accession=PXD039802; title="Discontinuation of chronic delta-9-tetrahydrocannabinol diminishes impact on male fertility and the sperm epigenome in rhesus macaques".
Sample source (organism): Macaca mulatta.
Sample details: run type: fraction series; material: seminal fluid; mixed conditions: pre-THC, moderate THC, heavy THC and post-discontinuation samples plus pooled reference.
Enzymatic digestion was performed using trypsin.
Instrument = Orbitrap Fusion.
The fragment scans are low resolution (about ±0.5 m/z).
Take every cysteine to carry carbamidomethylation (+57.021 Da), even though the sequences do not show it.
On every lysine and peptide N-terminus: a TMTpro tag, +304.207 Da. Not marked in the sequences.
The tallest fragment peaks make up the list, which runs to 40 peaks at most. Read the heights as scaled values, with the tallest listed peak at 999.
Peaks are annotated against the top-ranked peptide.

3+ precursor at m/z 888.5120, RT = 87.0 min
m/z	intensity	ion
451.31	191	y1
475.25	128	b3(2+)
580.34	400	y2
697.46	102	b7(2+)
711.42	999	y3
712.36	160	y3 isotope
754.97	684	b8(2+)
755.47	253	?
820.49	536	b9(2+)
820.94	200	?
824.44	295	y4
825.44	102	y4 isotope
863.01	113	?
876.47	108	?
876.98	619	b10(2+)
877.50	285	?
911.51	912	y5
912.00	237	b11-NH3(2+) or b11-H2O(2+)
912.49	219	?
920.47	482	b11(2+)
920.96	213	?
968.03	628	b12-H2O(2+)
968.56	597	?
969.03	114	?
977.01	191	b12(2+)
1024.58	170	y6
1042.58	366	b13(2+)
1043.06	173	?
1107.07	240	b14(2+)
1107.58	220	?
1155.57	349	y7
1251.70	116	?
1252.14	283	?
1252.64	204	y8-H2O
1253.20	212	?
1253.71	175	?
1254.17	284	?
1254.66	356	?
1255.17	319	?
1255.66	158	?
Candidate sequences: {"IKVTTNQDMLSIMEK": "high"}
Monoisotopic mass: 2662.5219 Da
Precursor mass error: -2.9 ppm
Share of listed intensity explained: 65%
Neutral mass: 2662.514 Da
Residues whose order the peaks leave open: I1-V3, T4-Q7